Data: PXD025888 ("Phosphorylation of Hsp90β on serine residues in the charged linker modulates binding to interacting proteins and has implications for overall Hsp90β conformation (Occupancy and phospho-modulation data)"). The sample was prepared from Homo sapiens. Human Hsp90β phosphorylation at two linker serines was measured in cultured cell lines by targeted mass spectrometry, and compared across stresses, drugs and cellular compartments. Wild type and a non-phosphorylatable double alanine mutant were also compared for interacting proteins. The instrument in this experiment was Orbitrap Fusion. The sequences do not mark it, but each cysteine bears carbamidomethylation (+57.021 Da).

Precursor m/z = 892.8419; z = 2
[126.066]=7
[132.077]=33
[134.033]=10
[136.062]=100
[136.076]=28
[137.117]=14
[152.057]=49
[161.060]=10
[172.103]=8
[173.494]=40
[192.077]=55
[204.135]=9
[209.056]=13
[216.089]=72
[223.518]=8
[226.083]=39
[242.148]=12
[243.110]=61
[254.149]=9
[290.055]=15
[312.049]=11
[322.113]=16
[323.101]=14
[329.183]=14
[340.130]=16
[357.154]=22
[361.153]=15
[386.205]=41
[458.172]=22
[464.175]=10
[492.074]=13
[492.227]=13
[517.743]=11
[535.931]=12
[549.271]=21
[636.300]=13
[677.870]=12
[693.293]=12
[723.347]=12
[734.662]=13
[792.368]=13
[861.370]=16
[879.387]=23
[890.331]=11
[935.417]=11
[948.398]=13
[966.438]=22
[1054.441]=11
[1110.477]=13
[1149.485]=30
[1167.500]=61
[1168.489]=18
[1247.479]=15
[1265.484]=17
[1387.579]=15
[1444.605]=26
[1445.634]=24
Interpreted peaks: y(2) at 242.148, y(3) at 329.183, y(4) at 386.205, y(5) at 549.271, y(6) at 636.300, y(7) at 723.347, y(8) at 890.331, y(13) at 1265.484, b(2) at 243.110, b(4) at 357.154, y(8)-H3PO4 at 792.368, y(9)-H3PO4 at 879.387, y(10)-H3PO4 at 966.438, y(12)-H3PO4 at 1110.477, y(13)-H3PO4 at 1167.500, y(13)-H2O at 1247.479, y(15)-H3PO4 at 1387.579, y(16)-H3PO4 at 1444.605, b(2)-NH3 at 226.083, b(4)-NH3 at 340.130, immonium Y at 136.076, y(13)-H3PO4 13C at 1168.489
Best hit: NQGGYGGSSSS(+79.97)SSYGSGR(+10.01) [0.80]; else NQGGYGGSSSSS(+79.97)SYGSGR(+10.01) [0.10]
Measured neutral mass: 1783.669 Da